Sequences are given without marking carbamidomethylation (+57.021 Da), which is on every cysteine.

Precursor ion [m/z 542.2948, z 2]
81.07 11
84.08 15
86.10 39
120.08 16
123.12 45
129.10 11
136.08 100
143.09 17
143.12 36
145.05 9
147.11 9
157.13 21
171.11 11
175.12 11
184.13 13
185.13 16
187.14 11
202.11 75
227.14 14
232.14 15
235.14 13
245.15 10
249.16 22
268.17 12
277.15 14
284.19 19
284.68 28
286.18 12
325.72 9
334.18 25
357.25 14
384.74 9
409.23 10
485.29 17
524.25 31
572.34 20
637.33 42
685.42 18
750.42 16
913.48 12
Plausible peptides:
- GIYLLYEGR - confident, 99%
PTMs: none
Calculated mass: 1082.5760 Da
Precursor mass error: -0.9 ppm
Taxon: Mus musculus
Order not shown by the fragments: G1-I2, Y6-E7
Peak labels:
86.10 imm L/I
136.08 imm Y
143.12 a2
171.11 b2
175.12 y1
232.14 y2
334.18 b3
524.25 y4
637.33 y5
750.42 y6
913.48 y7
Looks chimeric with: ALTLIAGSPLK (2+), giving y1 147.11, b2 185.13, b3 286.18, y3 357.25, y6 572.34, y7 685.42

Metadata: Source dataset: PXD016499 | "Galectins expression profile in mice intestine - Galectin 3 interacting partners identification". Organism(s): Mus musculus. The sample: strain: C57BL/6; material: jejunum enterocytes. Proteins were cut into peptides with trypsin. Fragmentation: HCD.